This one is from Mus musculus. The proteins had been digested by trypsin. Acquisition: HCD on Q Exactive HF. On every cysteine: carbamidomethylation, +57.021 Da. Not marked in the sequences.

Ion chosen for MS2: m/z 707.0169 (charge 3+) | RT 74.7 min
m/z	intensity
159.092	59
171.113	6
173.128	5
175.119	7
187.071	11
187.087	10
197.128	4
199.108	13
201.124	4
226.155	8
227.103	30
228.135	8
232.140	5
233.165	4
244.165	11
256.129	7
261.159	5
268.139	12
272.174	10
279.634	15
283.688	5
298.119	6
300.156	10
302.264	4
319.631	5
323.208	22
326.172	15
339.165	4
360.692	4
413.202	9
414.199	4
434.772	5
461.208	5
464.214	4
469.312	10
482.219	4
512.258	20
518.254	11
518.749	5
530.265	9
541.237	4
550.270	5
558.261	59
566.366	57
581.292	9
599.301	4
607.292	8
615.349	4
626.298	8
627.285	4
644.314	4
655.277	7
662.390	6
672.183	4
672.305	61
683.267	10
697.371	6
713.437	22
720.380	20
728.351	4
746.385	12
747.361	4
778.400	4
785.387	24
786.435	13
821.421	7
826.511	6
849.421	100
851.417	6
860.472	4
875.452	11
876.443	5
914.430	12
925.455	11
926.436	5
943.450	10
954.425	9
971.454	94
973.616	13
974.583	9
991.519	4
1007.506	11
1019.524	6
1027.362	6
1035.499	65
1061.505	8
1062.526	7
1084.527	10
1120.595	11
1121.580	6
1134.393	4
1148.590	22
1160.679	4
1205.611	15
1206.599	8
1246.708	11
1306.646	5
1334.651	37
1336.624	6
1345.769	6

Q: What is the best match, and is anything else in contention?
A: (-17.03)-QRPGQGLEWIGEINPNDGR
Estimated probability: 99%

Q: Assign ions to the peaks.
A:
m/z 175.12: y1
m/z 232.14: y2
m/z 461.21: y4
m/z 558.26: y5
m/z 279.63: y5++
m/z 672.31: y6
m/z 785.39: y7
m/z 914.43: y8
m/z 971.45: y9
m/z 1084.53: y10
m/z 268.14: b2
m/z 550.27: b5
m/z 607.29: b6
m/z 720.38: b7
m/z 360.69: b7++
m/z 849.42: b8
m/z 1035.50: b9
m/z 518.25: b9++
m/z 1148.59: b10
m/z 1205.61: b11
m/z 1334.65: b12
m/z 541.24: y5-NH3
m/z 655.28: y6-NH3
m/z 954.43: y9-NH3
m/z 821.42: a8
m/z 1007.51: a9
m/z 1306.65: a12
m/z 171.11: internal GL
m/z 187.07: internal GE
m/z 228.14: internal IN
m/z 300.16: internal GLE
m/z 414.20: internal GEIN
m/z 159.09: Imm-W